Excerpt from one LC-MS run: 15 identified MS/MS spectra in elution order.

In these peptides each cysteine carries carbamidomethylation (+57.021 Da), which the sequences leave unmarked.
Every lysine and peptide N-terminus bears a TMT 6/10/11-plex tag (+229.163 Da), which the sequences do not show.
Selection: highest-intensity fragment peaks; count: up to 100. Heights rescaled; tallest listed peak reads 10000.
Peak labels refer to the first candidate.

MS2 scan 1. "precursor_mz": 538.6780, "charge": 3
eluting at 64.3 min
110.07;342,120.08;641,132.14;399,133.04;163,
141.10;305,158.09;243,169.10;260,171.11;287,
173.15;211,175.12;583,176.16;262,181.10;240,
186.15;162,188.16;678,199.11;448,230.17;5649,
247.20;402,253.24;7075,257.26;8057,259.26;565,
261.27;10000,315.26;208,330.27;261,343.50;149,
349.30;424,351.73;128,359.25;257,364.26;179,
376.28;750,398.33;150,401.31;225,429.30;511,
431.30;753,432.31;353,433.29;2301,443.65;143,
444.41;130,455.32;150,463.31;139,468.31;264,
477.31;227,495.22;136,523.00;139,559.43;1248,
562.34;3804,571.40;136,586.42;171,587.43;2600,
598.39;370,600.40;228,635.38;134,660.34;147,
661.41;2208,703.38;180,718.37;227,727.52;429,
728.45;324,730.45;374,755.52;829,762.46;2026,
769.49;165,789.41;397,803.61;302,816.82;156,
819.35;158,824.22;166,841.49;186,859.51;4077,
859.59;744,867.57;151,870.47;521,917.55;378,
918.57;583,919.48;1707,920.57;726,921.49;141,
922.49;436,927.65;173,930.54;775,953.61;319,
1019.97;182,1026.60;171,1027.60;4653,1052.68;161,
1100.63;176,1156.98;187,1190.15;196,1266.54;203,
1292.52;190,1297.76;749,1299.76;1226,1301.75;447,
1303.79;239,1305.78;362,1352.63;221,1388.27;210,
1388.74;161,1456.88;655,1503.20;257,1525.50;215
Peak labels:
230.17: tag ion
1027.60: y8
859.51: y6
562.34: y3
587.43: b1
433.29: y2
661.41: y4
762.46: y5
559.43: a1
755.52: b3
930.54: y7
376.28: y1
727.52: a3
953.61: b5
468.31: b5-H2O²⁺
359.25: y1-NH3
477.31: b5²⁺
841.49: y6-H2O
1052.68: b6
Candidate: KPAPTVEGK [very high, 99%]
Molecular formula: C65[13C]12H131N14[15N]3O19
Explained intensity: 39%
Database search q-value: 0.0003

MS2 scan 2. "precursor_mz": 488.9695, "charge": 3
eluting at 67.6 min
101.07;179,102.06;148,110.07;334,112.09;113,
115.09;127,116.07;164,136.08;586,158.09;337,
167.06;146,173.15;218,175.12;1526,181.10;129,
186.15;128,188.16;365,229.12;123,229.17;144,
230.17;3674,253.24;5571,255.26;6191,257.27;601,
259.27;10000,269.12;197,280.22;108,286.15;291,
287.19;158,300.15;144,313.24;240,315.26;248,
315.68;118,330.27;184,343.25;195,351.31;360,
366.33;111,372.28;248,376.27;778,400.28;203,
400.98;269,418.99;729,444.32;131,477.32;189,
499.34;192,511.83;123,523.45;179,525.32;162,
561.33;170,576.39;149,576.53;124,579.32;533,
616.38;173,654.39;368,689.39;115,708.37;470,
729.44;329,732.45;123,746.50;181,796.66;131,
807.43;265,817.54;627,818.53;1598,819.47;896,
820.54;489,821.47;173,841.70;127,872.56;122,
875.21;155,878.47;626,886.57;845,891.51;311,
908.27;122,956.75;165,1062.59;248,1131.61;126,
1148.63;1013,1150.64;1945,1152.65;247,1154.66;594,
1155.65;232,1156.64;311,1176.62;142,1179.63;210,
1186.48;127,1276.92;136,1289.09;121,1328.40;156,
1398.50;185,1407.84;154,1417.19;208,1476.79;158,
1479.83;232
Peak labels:
230.17: tag ion
175.12: y1
886.57: b4
878.47: y7
136.08: imm. Y
579.32: y4
708.37: y5
158.09: y1-NH3
286.15: y2-NH3
807.43: y6
101.07: imm. Q
525.32: b5²⁺
102.06: imm. E
112.09: imm. R-NH3
Candidate: KAVEYIQR [high, 90%]
Molecular formula: C61[13C]8H115N15[15N]2O17
Explained intensity: 19%
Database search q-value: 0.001
Protein match: PDZ domain-containing protein (MGAL_10B071208, A0A8B6CR17)

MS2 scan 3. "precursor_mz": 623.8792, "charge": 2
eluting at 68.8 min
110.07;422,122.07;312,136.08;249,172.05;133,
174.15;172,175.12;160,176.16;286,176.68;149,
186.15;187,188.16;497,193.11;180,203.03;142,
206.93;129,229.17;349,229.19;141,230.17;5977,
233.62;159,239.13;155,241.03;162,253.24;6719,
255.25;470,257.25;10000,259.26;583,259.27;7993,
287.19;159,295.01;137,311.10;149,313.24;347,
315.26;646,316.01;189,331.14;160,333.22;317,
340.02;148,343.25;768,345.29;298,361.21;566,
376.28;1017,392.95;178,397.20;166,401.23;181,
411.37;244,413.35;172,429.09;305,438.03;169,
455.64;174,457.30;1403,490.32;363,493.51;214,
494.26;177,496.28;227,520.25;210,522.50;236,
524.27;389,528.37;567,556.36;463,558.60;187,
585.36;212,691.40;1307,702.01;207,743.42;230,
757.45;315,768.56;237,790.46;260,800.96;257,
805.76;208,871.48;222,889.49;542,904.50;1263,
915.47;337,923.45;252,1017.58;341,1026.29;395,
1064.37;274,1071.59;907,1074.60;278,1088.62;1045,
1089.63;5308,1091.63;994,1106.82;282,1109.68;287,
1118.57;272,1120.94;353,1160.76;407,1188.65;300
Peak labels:
230.17: tag ion
457.30: b2
691.40: y4
904.50: y6
376.28: y1
343.25: b1
315.26: a1
528.37: a3
556.36: b3
490.32: y2
757.45: b5
790.46: y5
871.48: b6
Candidate: LNVSNNK [high, 85%]
Molecular formula: C48[13C]8H97N13[15N]2O16
Explained intensity: 23%
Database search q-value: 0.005

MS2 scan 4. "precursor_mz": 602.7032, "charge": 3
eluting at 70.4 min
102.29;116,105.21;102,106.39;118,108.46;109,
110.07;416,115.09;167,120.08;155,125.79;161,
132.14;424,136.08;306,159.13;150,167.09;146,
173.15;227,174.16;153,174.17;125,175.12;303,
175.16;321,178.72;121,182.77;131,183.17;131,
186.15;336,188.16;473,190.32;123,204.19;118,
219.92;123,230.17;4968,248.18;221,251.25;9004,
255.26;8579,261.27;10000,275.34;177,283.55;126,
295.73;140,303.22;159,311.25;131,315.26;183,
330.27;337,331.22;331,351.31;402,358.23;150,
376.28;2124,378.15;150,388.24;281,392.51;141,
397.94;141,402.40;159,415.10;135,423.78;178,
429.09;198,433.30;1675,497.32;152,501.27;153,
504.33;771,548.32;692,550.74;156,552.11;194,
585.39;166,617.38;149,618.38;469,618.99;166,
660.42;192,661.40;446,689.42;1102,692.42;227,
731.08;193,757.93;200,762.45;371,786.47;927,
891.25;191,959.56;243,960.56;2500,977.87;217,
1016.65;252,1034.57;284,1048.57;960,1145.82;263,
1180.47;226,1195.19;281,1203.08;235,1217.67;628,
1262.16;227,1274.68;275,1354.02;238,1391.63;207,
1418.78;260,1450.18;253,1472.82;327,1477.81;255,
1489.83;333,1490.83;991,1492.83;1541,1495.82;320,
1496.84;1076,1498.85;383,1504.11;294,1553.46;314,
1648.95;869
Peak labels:
230.17: tag ion
960.56: y7
376.28: y1
433.30: y2
548.32: y3
661.40: y4
762.45: y5
331.22: b1
388.24: b2
423.78: b4²⁺
303.22: a1
Candidate: TGTKPTTIDGK [high, 90%]
Molecular formula: C71[13C]12H143N16[15N]3O24
Explained intensity: 21%
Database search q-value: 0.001
Protein match: Uncharacterized protein (MGAL_10B004440, A0A8B6GZH6)

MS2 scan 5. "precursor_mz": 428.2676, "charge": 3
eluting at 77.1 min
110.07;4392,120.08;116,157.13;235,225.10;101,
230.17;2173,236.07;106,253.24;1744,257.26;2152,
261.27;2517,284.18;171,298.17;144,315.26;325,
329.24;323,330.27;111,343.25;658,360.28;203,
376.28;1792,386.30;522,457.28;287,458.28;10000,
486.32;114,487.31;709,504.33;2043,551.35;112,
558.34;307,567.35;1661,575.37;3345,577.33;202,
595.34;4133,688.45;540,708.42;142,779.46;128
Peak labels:
458.28: b2
110.07: imm. H
595.34: b3
575.37: y3
230.17: tag ion
504.33: y2
376.28: y1
567.35: a3
487.31: y2-NH3
343.25: b1
688.45: y4
315.26: a1
558.34: y3-NH3
577.33: b3-H2O
298.17: b3²⁺
708.42: b4
779.46: b5
486.32: y2-H2O
Candidate: LDHLAQK [very high, 99%]
Molecular formula: C52[13C]8H101N13[15N]2O15
Explained intensity: 79%
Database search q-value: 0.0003
Protein match: Actinin alpha (MGAL_10B074205, A0A8B6H3U1)

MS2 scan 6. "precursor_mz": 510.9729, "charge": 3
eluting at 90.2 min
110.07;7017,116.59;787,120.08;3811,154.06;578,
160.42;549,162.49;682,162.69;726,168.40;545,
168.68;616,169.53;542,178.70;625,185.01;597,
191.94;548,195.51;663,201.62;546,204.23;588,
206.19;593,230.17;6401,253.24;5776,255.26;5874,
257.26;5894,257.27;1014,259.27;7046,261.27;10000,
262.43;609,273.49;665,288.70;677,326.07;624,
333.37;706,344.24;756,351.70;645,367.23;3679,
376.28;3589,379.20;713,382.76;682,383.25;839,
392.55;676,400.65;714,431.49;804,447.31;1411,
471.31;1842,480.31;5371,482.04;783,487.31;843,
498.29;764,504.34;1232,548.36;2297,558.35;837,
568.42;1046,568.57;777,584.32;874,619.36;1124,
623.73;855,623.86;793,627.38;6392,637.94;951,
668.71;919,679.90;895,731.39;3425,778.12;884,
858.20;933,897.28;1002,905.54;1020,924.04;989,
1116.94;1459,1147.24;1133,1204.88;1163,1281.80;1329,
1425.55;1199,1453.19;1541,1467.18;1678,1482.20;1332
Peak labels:
110.07: imm. H
230.17: tag ion
627.38: b3
480.31: b2
120.08: imm. F
367.23: b1
376.28: y1
504.34: y2
619.36: y3
487.31: y2-NH3
351.70: y4-H2O²⁺
Candidate: HLFIATDQK [very high, 98%]
Molecular formula: C65[13C]8H117N15[15N]2O18
Explained intensity: 31%
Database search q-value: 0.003
Protein match: GDP-fucose protein O-fucosyltransferase 1 (MGAL_10B009096, A0A8B6CVY9)

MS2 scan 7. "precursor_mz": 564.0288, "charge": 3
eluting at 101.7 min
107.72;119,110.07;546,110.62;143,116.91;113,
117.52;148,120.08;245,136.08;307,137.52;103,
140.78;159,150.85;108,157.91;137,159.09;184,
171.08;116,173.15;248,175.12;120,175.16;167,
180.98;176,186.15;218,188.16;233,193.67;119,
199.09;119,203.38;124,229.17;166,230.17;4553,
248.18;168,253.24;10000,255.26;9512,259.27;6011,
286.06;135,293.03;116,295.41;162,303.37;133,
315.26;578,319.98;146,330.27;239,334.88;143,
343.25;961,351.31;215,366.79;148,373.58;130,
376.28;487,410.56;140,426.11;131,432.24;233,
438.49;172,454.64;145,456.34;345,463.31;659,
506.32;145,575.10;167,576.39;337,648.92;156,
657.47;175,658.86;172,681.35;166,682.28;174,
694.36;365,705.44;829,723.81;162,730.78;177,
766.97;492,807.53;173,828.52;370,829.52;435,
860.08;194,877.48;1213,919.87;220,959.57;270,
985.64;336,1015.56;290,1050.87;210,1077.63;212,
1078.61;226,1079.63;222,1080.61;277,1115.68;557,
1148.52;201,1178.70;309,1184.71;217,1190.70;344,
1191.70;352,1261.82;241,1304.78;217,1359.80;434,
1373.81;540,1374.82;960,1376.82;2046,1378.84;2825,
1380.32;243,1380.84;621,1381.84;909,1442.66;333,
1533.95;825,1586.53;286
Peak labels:
230.17: tag ion
877.48: y6
343.25: b1
705.44: y4
463.31: y2
315.26: a1
376.28: y1
456.34: b2
576.39: y3
985.64: b5
Candidate: LLKGDEISK [high, 90%]
Molecular formula: C68[13C]12H139N14[15N]3O21
Explained intensity: 17%
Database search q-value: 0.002
Protein match: Mitochondria-eating protein C-terminal domain-containing protein (MGAL_10B076470, A0A8B6D420)

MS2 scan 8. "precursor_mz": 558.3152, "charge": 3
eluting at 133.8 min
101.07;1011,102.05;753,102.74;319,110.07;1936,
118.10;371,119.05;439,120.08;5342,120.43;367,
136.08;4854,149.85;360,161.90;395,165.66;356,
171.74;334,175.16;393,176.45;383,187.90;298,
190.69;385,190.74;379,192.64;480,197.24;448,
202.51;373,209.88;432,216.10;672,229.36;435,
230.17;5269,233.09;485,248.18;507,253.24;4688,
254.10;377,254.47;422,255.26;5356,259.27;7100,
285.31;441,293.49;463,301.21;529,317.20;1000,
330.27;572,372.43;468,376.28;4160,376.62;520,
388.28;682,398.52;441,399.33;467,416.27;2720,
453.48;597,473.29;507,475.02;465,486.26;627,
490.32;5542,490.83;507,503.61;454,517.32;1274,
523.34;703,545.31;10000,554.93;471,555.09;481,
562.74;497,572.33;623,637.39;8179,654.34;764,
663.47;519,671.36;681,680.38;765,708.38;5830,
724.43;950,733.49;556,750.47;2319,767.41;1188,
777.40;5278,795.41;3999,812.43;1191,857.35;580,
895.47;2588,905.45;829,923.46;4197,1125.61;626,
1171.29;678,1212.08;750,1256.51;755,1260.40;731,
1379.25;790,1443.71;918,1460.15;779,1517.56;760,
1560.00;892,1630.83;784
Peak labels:
545.31: b3
637.39: y3
708.38: b4
490.32: y2
120.08: imm. F
777.40: b5-H2O
230.17: tag ion
136.08: imm. Y
923.46: b6
376.28: y1
795.41: b5
416.27: b2
895.47: a6
750.47: y4
517.32: a3
767.41: a5
101.07: imm. Q
317.20: b1
905.45: b6-H2O
680.38: a4
102.05: imm. E
388.28: a2
216.10: internal-SQ
473.29: y2-NH3
Candidate: SVEYSQIFNK [very high, 99%]
Molecular formula: C71[13C]8H123N15[15N]2O22
Explained intensity: 61%
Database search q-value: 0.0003
Protein match: AP-1 complex subunit gamma (MGAL_10B047065, A0A8B6BJ79)

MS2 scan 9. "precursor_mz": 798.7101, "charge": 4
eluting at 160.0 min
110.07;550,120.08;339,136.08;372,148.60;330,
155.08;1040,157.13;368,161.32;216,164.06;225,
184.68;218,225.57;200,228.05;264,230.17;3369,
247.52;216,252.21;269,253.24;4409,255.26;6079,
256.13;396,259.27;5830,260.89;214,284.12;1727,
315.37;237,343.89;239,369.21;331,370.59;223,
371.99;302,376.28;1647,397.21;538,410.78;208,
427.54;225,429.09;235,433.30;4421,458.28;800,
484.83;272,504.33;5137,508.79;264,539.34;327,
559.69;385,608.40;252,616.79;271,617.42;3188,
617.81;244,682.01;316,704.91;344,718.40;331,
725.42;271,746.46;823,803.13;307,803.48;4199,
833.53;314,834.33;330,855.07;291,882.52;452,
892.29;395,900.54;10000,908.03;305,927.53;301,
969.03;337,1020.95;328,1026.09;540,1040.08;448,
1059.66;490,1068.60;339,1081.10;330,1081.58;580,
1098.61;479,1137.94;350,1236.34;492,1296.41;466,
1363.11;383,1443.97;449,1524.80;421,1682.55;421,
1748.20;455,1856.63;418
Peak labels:
900.54: y7
504.33: y3
433.30: y2
803.48: y6
230.17: tag ion
617.42: y4
284.12: internal-PGE
376.28: y1
155.08: internal-PG
746.46: y5
458.28: b2
397.21: internal-LPGE
1059.66: b5
882.52: y7-H2O
369.21: internal-TLPG
1081.10: b13-H2O²⁺
Candidate: IDMLKKTEEACATLPGELAGK [high, 90%]
Molecular formula: C129[13C]16H247N29[15N]4O41S2
Explained intensity: 53%
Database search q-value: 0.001
Protein match: Arginine kinase (MGAL_10B039074, A0A8B6G3L2)

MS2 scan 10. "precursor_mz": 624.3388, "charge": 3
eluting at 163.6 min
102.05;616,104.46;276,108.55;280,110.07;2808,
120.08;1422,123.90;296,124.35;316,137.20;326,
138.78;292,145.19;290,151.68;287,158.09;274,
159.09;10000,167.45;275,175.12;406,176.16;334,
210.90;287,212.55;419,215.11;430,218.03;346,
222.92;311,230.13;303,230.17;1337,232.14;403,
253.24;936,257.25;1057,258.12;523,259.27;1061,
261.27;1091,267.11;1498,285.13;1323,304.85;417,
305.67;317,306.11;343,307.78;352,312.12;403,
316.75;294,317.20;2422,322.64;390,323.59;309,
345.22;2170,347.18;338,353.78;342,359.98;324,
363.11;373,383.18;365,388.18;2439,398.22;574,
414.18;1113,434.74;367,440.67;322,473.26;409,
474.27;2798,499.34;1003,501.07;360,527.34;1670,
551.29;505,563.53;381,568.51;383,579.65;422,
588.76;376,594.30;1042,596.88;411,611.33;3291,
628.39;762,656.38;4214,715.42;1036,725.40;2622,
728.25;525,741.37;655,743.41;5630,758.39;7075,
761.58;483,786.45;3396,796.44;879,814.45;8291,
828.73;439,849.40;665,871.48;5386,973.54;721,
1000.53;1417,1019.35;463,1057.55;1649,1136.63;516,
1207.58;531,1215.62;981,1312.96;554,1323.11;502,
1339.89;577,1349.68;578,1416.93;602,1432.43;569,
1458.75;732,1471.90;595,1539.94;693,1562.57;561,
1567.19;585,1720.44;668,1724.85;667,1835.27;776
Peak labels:
159.09: imm. W
814.45: b6
758.39: y6
743.41: b5
871.48: y7
656.38: b4
786.45: a6
611.33: y5
110.07: imm. H
474.27: y4
725.40: b5-H2O
317.20: b1
345.22: y3
527.34: b3
1057.55: y8
267.11: internal-HE
120.08: imm. F
1000.53: b7
230.17: tag ion
285.13: internal-FH
414.18: internal-FHE
594.30: y5-NH3
715.42: a5
499.34: a3
1215.62: y10
796.44: b6-H2O
628.39: a4
741.37: y6-NH3
102.05: imm. E
398.22: internal-LFH
258.12: internal-AW
215.11: y2-NH3
175.12: y1
232.14: y2
230.13: internal-AW-CO
158.09: y1-NH3
Candidate: SPLESAWLFHEIGR [very high, 99%]
Molecular formula: C84[13C]4H132N21[15N]O23
Explained intensity: 72%
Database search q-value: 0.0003
Protein match: Outer dynein arm-docking complex subunit 4 (MGAL_10B020476, A0A8B6DRX3)

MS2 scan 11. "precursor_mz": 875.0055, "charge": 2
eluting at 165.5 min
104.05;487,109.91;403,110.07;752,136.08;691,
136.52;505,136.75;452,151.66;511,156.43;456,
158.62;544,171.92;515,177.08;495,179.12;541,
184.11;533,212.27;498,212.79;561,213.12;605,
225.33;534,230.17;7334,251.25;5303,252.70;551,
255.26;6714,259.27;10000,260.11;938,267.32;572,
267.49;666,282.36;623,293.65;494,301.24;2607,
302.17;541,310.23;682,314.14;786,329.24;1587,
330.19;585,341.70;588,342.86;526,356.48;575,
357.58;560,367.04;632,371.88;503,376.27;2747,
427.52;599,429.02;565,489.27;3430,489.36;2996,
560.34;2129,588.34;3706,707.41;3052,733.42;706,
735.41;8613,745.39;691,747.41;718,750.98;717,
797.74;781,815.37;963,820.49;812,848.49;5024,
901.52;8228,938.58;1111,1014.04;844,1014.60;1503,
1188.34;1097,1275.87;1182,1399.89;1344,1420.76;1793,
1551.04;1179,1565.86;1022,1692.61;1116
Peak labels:
735.41: b4
901.52: y6
230.17: tag ion
848.49: b5
588.34: b3
489.27: b2
707.41: a4
489.36: y2
376.27: y1
301.24: a1
560.34: a3
1420.76: y10
329.24: b1
1014.60: y7
260.11: internal-CV
820.49: a5
733.42: y4
Candidate: VCVFIPAEDLK [very high, 99%]
Molecular formula: C75[13C]8H135N15[15N]2O21S
Explained intensity: 51%
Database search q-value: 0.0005

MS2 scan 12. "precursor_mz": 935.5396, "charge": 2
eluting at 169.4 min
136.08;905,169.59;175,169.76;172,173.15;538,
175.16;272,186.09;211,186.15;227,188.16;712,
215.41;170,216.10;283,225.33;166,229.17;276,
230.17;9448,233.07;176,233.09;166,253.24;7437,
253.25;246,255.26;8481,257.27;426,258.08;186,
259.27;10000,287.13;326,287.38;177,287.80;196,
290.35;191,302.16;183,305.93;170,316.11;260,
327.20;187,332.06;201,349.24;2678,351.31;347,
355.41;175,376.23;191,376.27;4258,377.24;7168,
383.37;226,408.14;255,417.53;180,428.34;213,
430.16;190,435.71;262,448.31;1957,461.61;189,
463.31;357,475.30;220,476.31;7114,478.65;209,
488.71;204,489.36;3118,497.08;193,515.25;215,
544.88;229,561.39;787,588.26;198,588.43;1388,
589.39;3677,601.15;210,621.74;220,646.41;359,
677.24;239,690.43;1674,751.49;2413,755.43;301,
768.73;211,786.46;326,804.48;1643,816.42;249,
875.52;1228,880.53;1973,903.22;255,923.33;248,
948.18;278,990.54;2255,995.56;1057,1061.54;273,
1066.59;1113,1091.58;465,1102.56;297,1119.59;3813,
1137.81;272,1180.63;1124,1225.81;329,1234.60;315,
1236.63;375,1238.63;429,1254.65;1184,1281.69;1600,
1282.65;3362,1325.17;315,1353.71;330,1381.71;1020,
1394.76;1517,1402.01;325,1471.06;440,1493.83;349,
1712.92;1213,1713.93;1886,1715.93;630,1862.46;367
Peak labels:
230.17: tag ion
377.24: b1
476.31: b2
376.27: y1
1119.59: b8
589.39: b3
1282.65: b9
489.36: y2
349.24: a1
751.49: y4
990.54: b7
880.53: y5
448.31: a2
690.43: b4
804.48: b5
1281.69: y9
1394.76: y10
588.43: y3
875.52: b6
1254.65: a9
1180.63: y8
1066.59: y7
995.56: y6
1381.71: b10
136.08: imm. Y
561.39: a3
1493.83: y11
1353.71: a10
287.13: internal-TNA
786.46: b5-H2O
1102.56: b8-NH3
216.10: internal-TN
316.11: internal-ADE
408.14: internal-DEY
186.09: internal-NA
430.16: internal-NADE
Candidate: FVITNADEYVLK [very high, 99%]
Molecular formula: C82[13C]8H142N16[15N]2O24
Explained intensity: 62%
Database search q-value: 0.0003
Protein match: EF-hand domain-containing protein 1 (MGAL_10B034900, A0A8B6DR40)

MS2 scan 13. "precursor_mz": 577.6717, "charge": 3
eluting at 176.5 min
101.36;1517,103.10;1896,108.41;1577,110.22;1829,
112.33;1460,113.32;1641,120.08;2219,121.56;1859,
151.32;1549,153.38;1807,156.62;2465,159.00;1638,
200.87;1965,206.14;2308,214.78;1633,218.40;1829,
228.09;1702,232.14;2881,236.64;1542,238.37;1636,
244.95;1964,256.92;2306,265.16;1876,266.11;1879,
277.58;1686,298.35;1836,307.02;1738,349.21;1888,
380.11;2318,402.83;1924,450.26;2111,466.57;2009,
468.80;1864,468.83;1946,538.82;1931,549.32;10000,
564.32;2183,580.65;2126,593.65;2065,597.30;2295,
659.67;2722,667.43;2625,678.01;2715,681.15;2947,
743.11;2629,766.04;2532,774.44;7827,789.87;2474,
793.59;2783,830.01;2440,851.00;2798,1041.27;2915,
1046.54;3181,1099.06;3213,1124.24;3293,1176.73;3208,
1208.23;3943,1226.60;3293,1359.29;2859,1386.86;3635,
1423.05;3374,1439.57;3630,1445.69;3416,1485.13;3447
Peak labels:
549.32: b3
774.44: b5
232.14: y2
450.26: b2
Candidate: YGVPQIAVIITDGR [high, 90%]
Molecular formula: C76[13C]4H132N19[15N]O22
Explained intensity: 14%
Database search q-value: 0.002

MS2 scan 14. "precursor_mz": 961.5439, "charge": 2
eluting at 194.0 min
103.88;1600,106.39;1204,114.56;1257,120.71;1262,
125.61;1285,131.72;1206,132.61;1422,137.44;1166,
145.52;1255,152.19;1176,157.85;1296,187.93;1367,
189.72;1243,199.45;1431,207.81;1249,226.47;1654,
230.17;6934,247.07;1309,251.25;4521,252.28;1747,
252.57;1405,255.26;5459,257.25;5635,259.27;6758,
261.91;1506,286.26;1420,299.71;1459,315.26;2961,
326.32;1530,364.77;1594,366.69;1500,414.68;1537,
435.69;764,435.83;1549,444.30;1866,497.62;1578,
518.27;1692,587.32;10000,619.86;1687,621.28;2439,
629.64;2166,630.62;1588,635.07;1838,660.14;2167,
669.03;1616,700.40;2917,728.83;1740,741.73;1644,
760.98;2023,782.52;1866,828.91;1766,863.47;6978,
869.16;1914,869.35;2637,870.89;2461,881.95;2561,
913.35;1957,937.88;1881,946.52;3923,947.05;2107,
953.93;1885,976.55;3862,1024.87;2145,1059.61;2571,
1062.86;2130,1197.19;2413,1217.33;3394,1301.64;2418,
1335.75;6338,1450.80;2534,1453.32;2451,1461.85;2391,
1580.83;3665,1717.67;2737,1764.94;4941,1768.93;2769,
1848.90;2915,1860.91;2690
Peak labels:
587.32: b3
863.47: b5
230.17: tag ion
1335.75: y12
946.52: y9
976.55: b6
315.26: a1
700.40: b4
1059.61: y10
1450.80: y13
444.30: a2
Candidate: LEDLYIGSTVNILSR [high, 90%]
Molecular formula: C83[13C]4H145N20[15N]O27
Explained intensity: 27%
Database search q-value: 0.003
Protein match: Nucleoside-diphosphate kinase (MGAL_10B068071, A0A8B6C6M3)

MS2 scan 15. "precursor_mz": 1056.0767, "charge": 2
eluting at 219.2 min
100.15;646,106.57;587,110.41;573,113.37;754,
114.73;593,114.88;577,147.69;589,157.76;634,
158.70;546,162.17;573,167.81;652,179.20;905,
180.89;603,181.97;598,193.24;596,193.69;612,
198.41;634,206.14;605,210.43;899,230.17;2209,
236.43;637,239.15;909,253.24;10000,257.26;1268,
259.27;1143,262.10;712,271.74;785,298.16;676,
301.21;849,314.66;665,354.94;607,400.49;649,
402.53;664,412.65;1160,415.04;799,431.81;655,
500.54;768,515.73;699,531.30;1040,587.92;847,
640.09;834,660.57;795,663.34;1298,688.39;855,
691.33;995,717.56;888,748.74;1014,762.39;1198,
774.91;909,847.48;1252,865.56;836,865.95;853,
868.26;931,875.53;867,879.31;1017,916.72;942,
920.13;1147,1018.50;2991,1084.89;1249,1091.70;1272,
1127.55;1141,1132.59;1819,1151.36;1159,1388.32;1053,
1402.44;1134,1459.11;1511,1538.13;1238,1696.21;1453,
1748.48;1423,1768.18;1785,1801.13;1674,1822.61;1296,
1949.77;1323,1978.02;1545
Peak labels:
1018.50: b7
230.17: tag ion
663.34: a4
531.30: b3
691.33: b4
301.21: b1
Candidate: ATECVLDLLTEFNK [high, 90%]
Molecular formula: C88[13C]8H157N19[15N]2O29S
Explained intensity: 11%
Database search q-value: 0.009
Protein match: Fucolectin tachylectin-4 pentraxin-1 domain-containing protein (MGAL_10B059956, A0A8B6E4M4)

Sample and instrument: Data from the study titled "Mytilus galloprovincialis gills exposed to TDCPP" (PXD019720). This one is from Mytilus galloprovincialis. Conditions of this sample: run type: fraction series; material: gills; mixed conditions: control, solvent control (acetone) and TDCPP 10 µg/L at 7 and 28 days; extract: high pH reversed-phase peptide fraction; fraction: fraction 6. The digest was prepared with trypsin. Instrument used: LTQ Orbitrap Elite.